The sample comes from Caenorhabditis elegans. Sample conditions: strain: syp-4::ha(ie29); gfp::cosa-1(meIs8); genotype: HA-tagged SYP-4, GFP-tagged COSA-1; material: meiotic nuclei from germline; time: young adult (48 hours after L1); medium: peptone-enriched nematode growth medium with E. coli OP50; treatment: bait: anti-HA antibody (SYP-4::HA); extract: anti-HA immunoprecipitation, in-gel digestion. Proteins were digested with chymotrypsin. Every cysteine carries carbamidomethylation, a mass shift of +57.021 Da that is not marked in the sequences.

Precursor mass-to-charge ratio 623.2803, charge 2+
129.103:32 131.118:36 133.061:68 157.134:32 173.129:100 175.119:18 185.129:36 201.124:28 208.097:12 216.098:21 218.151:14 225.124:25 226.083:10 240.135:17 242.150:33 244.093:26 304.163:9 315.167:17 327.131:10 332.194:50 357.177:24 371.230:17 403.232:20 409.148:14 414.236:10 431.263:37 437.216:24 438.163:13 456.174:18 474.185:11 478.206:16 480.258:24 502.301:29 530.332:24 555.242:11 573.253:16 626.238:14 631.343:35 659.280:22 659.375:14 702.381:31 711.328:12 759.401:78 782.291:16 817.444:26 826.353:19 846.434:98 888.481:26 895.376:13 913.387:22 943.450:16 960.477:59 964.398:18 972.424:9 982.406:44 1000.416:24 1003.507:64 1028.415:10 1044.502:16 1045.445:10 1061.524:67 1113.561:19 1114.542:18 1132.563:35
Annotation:
  133.061 y1 +N
  1045.445 y9
  201.124 b2 +SL
  315.167 b3 +N
  711.328 b6 +CVH
  826.353 b7 +D
  913.387 b8 +S
  1000.416 b9 +S
  1028.415 y9-NH3
  895.376 b8-H2O
  982.406 b9-H2O
  173.129 a2
  972.424 a9
Match: SLNCVHDSSIN
Match confidence: confident
Modifications: only the fixed ones
Cleavages seen: 7 of 10
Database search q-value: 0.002
Protein: Nop domain-containing protein (nol-58, O45012)
Taxon: Caenorhabditis elegans
Precursor neutral mass: 1244.546 Da
Cleavage: one end was not made by the enzyme